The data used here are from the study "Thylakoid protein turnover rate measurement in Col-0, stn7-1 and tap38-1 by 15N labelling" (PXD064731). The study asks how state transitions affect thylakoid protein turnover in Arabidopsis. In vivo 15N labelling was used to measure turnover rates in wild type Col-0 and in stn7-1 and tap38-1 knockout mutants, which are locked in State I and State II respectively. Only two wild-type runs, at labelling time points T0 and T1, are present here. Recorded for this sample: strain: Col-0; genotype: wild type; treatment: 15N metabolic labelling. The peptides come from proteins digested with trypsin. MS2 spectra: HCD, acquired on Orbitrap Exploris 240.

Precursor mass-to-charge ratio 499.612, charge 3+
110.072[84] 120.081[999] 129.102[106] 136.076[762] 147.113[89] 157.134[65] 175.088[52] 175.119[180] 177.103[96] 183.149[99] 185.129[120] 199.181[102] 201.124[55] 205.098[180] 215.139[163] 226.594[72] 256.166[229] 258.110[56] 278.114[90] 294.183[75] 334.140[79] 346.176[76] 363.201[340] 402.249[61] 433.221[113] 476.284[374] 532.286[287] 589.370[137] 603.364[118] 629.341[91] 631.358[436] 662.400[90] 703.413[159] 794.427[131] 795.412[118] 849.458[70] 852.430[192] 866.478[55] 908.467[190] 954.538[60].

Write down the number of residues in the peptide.
Its length is 12 residues.

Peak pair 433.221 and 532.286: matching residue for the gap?
The residue mass of valine (V) is 99.068, which matches the gap of 99.065.

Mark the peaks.
120.081,imm F
136.076,imm Y
631.358,b5
476.284,y4
363.201,y3
532.286,b4
908.467,b7
175.119,y1
703.413,y6
589.370,y5
794.427,b6
603.364,a5
433.221,b3
278.114,internal YN
346.176,y3-NH3
849.458,y7-NH3
866.478,y7
201.124,internal LS

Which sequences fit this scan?
RFEVVYNLLSTR
Confidence: 99%

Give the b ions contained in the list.
b3, b4, b5, b6 and b7.